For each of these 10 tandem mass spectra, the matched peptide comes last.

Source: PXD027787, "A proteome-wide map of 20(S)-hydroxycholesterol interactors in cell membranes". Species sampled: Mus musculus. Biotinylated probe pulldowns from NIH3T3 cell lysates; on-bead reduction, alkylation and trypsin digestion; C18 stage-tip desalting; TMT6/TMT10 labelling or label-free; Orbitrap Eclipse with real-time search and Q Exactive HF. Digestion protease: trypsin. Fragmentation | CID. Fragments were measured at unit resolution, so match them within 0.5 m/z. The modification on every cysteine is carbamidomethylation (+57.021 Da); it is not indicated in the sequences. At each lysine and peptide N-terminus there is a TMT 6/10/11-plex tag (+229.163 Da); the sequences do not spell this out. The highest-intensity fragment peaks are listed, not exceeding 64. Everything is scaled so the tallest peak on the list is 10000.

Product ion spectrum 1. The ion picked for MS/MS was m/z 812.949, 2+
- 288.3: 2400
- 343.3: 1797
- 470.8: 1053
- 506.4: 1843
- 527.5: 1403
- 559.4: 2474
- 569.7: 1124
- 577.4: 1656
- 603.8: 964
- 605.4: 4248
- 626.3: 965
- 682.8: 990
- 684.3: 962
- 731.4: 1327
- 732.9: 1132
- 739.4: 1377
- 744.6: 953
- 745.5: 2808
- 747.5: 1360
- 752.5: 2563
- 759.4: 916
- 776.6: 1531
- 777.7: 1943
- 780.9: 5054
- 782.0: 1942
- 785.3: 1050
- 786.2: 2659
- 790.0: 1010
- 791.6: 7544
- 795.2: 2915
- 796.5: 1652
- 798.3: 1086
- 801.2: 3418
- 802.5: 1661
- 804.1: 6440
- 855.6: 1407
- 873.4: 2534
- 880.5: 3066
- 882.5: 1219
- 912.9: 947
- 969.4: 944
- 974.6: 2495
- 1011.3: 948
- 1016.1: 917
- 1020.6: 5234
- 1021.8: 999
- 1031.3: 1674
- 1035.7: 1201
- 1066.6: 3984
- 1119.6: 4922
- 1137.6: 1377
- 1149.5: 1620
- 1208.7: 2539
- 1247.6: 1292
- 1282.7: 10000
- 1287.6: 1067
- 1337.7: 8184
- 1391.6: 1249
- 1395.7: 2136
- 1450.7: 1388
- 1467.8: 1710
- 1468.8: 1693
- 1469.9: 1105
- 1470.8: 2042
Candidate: IYVFQGEAAEIR - 99%
Matched intensity: 48%
Ion assignments:
mz,ion
288.3,y2
343.3,b1
506.4,b2
559.4,y5
577.4,a3
605.4,b3
745.5,y7
752.5,b4
804.1,parent-H2O++
873.4,y8
880.5,b5
1020.6,y9
1066.6,b7
1119.6,y10
1137.6,b8
1208.7,b9
1282.7,y11
1337.7,b10
1450.7,b11

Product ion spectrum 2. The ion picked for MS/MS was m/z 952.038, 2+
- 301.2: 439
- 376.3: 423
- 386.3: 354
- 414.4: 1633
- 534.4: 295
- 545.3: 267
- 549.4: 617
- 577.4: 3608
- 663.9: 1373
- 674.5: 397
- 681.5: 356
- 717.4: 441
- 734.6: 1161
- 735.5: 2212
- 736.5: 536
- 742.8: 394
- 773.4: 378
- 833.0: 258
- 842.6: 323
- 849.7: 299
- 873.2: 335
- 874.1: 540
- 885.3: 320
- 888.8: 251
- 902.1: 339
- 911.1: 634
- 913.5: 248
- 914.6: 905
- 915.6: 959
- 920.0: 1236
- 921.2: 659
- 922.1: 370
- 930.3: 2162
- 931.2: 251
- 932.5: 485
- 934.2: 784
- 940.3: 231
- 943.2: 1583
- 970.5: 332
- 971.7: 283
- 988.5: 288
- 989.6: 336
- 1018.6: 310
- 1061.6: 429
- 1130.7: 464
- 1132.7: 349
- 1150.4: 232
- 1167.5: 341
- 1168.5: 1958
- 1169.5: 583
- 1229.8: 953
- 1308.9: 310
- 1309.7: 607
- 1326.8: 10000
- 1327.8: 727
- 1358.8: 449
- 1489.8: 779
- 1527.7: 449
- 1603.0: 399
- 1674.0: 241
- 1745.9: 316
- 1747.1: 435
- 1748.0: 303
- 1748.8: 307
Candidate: ALYPPAESQLNNK - 99%
Matched intensity: 56%
Ion assignments:
mz,ion
301.2,b1
376.3,y1
386.3,a2
414.4,b2
549.4,a3
577.4,b3
663.9,y10++
674.5,b4
717.4,y4
842.6,b6
914.6,y6-H2O
915.6,y6-NH3
943.2,parent-H2O++
1061.6,y7
1132.7,y8
1229.8,y9
1308.9,y10-H2O
1309.7,y10-NH3
1326.8,y10
1327.8,y10 iso1
1489.8,y11
1527.7,b12
1603.0,y12

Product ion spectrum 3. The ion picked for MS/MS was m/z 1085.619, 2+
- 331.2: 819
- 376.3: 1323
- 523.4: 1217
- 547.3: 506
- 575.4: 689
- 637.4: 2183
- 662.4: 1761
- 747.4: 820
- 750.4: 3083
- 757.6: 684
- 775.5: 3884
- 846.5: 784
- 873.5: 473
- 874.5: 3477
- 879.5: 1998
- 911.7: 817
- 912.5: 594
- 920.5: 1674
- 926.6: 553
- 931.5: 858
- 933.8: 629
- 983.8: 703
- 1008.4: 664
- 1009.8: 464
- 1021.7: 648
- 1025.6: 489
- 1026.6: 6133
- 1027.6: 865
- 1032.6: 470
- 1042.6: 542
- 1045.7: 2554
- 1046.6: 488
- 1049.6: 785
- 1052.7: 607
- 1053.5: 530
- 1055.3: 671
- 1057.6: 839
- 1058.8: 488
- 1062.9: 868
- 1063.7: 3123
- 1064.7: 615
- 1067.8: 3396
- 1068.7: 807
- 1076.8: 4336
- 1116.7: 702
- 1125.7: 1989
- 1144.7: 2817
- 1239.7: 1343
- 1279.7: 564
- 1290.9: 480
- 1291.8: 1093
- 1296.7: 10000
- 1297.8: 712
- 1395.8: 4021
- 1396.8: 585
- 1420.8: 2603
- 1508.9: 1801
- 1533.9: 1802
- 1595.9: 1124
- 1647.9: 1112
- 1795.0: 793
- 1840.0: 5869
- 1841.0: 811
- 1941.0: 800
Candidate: TPFSLVGNVFELNFK - 99%
Matched intensity: 79%
Ion assignments:
mz,ion
331.2,b1
376.3,y1
523.4,y2
547.3,a3
575.4,b3
637.4,y3
662.4,b4
747.4,a5
750.4,y4
757.6,b5-H2O
775.5,b5
846.5,a6
874.5,b6
879.5,y5
911.7,y14-H2O++
920.5,y14++
931.5,b7
1026.6,y6
1045.7,b8
1046.6,b8 iso1
1076.8,parent-H2O++
1116.7,a9
1125.7,y7
1144.7,b9
1239.7,y8
1279.7,y9-NH3
1291.8,b10
1296.7,y9
1297.8,y9 iso1
1395.8,y10
1396.8,y10 iso1
1420.8,b11
1508.9,y11
1533.9,b12
1595.9,y12
1647.9,b13
1795.0,b14
1840.0,y14
1841.0,y14 iso1

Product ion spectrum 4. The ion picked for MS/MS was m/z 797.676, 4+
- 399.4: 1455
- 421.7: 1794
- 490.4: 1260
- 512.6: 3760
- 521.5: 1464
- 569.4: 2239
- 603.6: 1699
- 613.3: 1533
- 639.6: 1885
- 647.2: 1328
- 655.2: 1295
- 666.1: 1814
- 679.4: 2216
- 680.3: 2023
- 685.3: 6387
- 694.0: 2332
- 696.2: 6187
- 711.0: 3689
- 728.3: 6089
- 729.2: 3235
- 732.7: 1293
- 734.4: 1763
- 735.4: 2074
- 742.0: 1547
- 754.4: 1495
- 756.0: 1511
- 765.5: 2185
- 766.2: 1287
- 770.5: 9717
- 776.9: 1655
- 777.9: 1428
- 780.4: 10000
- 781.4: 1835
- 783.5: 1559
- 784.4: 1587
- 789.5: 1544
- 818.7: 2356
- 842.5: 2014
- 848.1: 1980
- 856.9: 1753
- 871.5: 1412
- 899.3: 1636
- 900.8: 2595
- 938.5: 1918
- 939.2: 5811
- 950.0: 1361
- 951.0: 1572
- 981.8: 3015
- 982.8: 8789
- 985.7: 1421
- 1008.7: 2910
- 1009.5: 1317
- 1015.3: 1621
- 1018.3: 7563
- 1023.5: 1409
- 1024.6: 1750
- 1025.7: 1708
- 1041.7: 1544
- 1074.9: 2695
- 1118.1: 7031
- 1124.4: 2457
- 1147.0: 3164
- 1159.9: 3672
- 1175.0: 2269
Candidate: ELGAQLLSLASYEEEHFVAHMLNK - 90%
Matched intensity: 14%
Ion assignments:
mz,ion
490.4,y2
521.5,y7++ or b8++
728.3,b5
729.2,b5 iso1
734.4,y4
871.5,y5
938.5,y13++ or b23+++
981.8,y14++
1023.5,b8-H2O or y7-H2O
1024.6,b8-NH3 or y7-NH3
1041.7,y7 or b8

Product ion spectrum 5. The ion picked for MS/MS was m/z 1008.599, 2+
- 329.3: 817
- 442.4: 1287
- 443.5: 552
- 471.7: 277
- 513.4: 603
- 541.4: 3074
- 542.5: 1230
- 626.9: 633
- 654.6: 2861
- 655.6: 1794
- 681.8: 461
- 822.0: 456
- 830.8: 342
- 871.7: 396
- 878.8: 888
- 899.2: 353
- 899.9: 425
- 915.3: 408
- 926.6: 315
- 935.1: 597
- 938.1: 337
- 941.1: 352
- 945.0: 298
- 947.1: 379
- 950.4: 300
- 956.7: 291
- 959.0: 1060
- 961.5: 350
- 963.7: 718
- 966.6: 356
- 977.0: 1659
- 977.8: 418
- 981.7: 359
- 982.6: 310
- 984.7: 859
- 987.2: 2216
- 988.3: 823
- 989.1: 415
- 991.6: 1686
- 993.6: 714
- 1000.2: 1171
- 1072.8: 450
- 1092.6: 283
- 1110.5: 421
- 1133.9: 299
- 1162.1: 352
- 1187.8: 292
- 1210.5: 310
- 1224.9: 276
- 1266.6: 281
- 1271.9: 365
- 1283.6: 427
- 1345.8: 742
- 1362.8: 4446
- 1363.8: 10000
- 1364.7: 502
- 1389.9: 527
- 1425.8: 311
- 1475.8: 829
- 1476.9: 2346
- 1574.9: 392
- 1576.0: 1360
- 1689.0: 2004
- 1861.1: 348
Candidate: VLVIPSSNVSITTSTIR - 90%
Matched intensity: 27%
Ion assignments:
mz,ion
329.3,b1
442.4,b2
513.4,a3
541.4,b3
542.5,b3 iso1
654.6,b4
1345.8,y13-NH3
1362.8,y13
1475.8,y14
1574.9,y15

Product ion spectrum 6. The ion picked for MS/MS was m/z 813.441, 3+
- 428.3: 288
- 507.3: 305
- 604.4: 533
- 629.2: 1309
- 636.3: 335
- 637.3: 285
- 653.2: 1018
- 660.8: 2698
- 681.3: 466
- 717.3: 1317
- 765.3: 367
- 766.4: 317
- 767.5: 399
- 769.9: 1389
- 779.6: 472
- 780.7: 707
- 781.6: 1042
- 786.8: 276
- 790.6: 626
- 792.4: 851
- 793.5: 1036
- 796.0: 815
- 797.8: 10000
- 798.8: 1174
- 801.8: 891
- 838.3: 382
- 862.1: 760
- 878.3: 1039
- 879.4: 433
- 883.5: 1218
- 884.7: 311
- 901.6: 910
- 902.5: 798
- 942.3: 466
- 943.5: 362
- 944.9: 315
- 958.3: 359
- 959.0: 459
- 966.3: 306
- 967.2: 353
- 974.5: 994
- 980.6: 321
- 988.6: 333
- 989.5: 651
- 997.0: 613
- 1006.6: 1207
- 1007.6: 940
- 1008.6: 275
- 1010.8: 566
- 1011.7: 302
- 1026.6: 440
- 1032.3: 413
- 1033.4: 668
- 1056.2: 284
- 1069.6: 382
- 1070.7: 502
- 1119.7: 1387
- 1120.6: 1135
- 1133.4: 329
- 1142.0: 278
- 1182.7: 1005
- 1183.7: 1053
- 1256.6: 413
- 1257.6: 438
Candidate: VVGESLSPALHLQLEESTGSR - 99%
Matched intensity: 35%
Ion assignments:
mz,ion
428.3,b2
507.3,y5
629.2,y11++
636.3,y6
660.8,b11++
717.3,b12++
765.3,y7
769.9,y14++
883.5,b7-H2O
884.7,b7-H2O iso1
901.6,b7
980.6,b8-H2O
988.6,y9-H2O
989.5,y9-NH3
1006.6,y9
1007.6,y9 iso1
1069.6,b9
1119.7,y10
1120.6,y10 iso1
1182.7,b10
1256.6,y11

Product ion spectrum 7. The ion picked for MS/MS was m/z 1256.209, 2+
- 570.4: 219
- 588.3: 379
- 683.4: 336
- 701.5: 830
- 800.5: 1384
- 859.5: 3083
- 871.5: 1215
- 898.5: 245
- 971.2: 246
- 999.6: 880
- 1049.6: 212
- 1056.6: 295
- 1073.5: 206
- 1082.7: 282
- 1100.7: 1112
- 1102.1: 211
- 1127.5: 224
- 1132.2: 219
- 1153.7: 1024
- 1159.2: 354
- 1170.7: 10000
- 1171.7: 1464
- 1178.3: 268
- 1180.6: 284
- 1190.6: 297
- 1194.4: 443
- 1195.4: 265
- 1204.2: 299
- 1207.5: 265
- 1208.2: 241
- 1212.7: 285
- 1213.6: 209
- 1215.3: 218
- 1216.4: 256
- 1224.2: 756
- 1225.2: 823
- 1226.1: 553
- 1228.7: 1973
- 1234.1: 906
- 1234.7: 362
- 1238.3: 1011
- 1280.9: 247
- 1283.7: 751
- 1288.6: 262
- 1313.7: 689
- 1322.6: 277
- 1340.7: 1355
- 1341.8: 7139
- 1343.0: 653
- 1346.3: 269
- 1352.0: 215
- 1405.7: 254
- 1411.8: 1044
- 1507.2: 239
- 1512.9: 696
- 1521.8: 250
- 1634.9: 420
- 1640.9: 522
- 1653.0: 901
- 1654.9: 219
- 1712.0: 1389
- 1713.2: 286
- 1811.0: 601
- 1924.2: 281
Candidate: IASSIVAQTAGIPTLPWSGSGLR - 99%
Matched intensity: 77%
Ion assignments:
mz,ion
570.4,b4-H2O
588.3,b4
683.4,b5-H2O
701.5,b5
800.5,b6
859.5,y8
871.5,b7
999.6,b8
1049.6,y21++
1056.6,y10-NH3
1073.5,y10
1082.7,b9-H2O
1100.7,b9
1153.7,b10-H2O
1170.7,y11
1171.7,b10
1228.7,b11
1283.7,y12
1340.7,y13
1341.8,b12
1343.0,b12 iso1
1411.8,y14
1512.9,y15
1634.9,b15-H2O
1640.9,y16
1653.0,b15
1712.0,y17
1811.0,y18
1924.2,y19

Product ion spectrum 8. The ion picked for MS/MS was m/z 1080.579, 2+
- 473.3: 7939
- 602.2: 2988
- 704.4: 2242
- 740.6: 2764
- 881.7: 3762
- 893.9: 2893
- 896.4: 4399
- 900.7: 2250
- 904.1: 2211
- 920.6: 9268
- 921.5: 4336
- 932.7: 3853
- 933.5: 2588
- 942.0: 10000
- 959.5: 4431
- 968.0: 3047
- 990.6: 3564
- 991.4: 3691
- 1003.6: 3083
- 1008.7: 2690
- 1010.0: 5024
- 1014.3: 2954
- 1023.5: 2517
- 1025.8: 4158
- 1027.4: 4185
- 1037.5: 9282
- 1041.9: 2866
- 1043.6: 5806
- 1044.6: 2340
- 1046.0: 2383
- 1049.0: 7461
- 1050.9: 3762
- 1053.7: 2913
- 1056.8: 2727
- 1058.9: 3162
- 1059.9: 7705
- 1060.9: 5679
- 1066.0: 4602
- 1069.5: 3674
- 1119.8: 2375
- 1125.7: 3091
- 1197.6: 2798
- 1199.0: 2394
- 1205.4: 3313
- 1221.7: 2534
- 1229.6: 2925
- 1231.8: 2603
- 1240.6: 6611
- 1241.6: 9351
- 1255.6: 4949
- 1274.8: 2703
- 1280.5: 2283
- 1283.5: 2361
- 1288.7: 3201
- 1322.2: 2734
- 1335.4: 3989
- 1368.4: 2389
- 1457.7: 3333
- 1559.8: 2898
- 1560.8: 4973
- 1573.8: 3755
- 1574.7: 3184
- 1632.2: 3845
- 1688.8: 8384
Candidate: IEEPQLWDWFNPK - 99%
Matched intensity: 21%
Ion assignments:
mz,ion
473.3,y2
900.7,y12-H2O++
920.6,y5
921.5,y5 iso1
1125.7,b7
1221.7,y7
1240.6,b8
1559.8,y10
1573.8,b10
1574.7,b10 iso1
1688.8,y11

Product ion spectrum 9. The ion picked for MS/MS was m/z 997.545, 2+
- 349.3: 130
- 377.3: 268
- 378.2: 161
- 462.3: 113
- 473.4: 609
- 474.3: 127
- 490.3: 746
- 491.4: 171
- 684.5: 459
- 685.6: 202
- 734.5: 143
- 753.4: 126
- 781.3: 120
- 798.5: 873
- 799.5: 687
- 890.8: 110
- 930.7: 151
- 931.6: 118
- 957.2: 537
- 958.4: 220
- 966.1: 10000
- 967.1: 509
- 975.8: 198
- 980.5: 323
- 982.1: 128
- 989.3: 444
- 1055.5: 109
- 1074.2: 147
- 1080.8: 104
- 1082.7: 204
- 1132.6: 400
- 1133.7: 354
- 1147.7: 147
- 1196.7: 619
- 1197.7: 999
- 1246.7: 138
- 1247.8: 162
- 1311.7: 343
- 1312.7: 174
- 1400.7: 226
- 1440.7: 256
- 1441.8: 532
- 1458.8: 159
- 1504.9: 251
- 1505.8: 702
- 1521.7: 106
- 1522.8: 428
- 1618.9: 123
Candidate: FLPM(ox)FLSDNPNPK - 99%
Matched intensity: 18%
Ion assignments:
mz,ion
349.3,a1
377.3,b1
462.3,a2
473.4,y2
474.3,y2 iso1
490.3,b2
491.4,b2 iso1
684.5,y4
685.6,y4 iso1
798.5,y5
1196.7,b8

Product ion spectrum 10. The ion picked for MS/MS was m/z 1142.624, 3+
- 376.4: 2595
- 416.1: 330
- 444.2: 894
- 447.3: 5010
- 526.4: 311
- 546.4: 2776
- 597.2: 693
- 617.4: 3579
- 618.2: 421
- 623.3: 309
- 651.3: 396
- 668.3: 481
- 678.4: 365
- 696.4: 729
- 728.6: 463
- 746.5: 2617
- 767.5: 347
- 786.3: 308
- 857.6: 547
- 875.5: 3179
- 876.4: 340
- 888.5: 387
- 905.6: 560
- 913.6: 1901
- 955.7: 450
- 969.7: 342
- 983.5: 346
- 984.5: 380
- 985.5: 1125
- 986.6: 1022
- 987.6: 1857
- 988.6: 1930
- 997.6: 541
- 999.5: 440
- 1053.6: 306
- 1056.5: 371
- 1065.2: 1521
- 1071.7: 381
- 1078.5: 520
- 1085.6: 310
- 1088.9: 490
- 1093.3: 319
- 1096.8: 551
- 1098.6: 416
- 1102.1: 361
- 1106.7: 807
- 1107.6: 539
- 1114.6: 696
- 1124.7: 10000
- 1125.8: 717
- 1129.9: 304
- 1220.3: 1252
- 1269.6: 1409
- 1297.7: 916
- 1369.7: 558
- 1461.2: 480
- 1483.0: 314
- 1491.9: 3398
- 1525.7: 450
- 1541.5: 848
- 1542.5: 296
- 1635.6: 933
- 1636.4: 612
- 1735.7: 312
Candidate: DVPFSIVYFPLFANLNQLGRPSSEEK - 90%
Matched intensity: 34%
Ion assignments:
mz,ion
376.4,y1
444.2,b2
617.4,y3-NH3
888.5,b6
905.6,y6
913.6,y22+++
969.7,b7-H2O
987.6,b7
1065.2,y17++
1220.3,y19++
1269.6,y20++ or a9
1297.7,b9
1369.7,y22++
1461.2,b24++
1491.9,y24++
1525.7,b25++
1541.5,y25++